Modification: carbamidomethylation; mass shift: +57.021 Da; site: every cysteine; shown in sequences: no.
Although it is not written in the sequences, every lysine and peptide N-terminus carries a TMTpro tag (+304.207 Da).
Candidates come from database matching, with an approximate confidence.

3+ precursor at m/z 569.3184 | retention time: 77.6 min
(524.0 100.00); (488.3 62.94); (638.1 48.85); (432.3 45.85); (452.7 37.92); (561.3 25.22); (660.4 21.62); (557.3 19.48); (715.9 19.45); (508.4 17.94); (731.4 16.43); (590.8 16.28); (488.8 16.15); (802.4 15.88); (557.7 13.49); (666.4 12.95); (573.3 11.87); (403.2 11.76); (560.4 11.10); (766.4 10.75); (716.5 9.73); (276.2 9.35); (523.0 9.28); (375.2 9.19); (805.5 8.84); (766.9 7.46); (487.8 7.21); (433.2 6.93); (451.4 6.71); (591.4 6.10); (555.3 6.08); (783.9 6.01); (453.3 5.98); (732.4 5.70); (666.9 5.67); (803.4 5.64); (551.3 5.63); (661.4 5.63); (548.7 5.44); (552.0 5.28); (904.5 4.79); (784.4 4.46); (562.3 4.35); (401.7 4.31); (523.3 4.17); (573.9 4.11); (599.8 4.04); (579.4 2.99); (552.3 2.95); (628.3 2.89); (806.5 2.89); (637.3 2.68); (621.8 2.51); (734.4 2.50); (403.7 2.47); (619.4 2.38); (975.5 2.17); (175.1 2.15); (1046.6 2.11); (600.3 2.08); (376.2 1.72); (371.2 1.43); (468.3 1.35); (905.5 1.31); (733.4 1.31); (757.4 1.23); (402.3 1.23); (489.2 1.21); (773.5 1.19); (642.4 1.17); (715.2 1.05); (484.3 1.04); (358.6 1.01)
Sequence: NVTDAVAAVEGVTR - almost certain, 99%
Modified residues: only the fixed ones; Calculated monoisotopic mass: 1704.9331 Da; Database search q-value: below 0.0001; Taxon: Streptomyces formicae
Assignments: 175.1 = y1 | 276.2 = y2 | 375.2 = y3 | 376.2 = y3 M+1 | 401.7 = y8(2+) | 403.2 = b5(2+) | 432.3 = y4 | 433.2 = y4 M+1 | 451.4 = y9(2+) | 452.7 = b6(2+) | 488.3 = b7(2+) | 524.0 = b8(2+) | 561.3 = y5 | 562.3 = y5 M+1 | 573.3 = b9(2+) | 591.4 = a3 | 619.4 = b3 | 638.1 = b10(2+) | 660.4 = y6 | 661.4 = y6 M+1 | 666.4 = b11(2+) | 715.9 = b12(2+) | 731.4 = y7 | 732.4 = y7 M+1 | 734.4 = b4 | 766.4 = b13(2+) | 784.4 = y8-H2O | 802.4 = y8 | 803.4 = y8 M+1 | 805.5 = b5 | 806.5 = b5 M+1 | 904.5 = b6 | 905.5 = b6 M+1 | 975.5 = b7 | 1046.6 = b8

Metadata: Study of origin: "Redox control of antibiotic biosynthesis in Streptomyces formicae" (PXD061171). The analysed material came from Streptomyces formicae. The sample: material: whole-cell biomass; medium: SFM agar; time: 5 days growth. Digestion was done with trypsin. The measurements used Orbitrap Eclipse as the mass spectrometer and CID for fragmentation. Fragment masses are of low resolution, good to about 0.5 m/z.